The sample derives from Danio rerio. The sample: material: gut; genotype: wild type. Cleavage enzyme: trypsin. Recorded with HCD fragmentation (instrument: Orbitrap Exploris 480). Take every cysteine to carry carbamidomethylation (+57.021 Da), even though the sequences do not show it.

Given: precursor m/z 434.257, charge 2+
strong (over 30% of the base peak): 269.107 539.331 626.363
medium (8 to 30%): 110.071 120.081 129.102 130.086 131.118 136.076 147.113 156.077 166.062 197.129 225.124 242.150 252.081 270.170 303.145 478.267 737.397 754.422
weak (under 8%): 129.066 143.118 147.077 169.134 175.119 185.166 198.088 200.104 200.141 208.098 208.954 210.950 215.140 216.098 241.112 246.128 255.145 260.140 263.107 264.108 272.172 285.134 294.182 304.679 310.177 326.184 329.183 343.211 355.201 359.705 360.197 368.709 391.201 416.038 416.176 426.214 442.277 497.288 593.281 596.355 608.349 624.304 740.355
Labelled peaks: 175.12 -> y1 +R; 272.17 -> y2 +P; 343.21 -> y3 +A; 442.28 -> y4 +V; 539.33 -> y5 +P; 270.17 -> y5 2+; 626.36 -> y6 +S; 754.42 -> y7 +Q; 242.15 -> b2 +IQ; 329.18 -> b3 +S; 255.15 -> y2-NH3; 326.18 -> y3-NH3; 608.35 -> y6-H2O; 304.68 -> y6-H2O 2+; 737.40 -> y7-NH3; 368.71 -> y7-H2O 2+; 225.12 -> b2-NH3; 169.13 -> int(PV-CO); 197.13 -> int(PV); 198.09 -> int(QS-H2O); 216.10 -> int(QS); 355.20 -> int(SPVA)
Leading candidate: IQSPVAPR [99%]
Mods: none; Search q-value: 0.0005; Source protein: GDH/6PGL endoplasmic bifunctional protein (h6pd, E7FGT2); Observed mass: 866.499 Da; Cleavage: one end was not made by the enzyme; Order not fixed by the main ion series: none